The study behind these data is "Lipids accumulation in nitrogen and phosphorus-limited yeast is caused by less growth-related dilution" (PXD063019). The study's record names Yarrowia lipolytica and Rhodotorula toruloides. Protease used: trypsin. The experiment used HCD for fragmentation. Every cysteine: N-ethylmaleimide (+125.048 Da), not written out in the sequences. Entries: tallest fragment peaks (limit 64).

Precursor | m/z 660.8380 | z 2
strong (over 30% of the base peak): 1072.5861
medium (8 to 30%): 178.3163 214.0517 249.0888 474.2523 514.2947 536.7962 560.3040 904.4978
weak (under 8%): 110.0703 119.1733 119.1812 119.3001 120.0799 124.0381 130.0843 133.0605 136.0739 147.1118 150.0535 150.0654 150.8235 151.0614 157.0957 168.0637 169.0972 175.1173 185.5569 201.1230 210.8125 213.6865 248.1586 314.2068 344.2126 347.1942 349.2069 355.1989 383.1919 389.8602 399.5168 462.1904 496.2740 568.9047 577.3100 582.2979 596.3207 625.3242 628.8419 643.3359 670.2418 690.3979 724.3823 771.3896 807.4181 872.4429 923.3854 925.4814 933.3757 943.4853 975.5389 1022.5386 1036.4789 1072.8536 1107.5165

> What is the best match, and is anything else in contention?
TM[Oxidation]PADVLEVTTK
ID confidence: high, 99%

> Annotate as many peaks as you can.
130.0843	y1-NH3+
147.1118	y1+
169.0972	internal PA
201.1230	internal VT
248.1586	y2+
249.0888	b2+
349.2069	y3+
383.1919	internal PADV
496.2740	internal PADVL
536.7962	y10++
577.3100	y5+
628.8419	parent-CH4SO++
690.3979	y6+
904.4978	y8+
975.5389	y9+
1072.5861	y10+

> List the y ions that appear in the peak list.
y1, y2, y3, y5, y6, y8, y9 and y10.

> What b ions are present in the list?
b2.

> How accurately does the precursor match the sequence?
Calculated m/z: 660.8394; error: -2.1 ppm.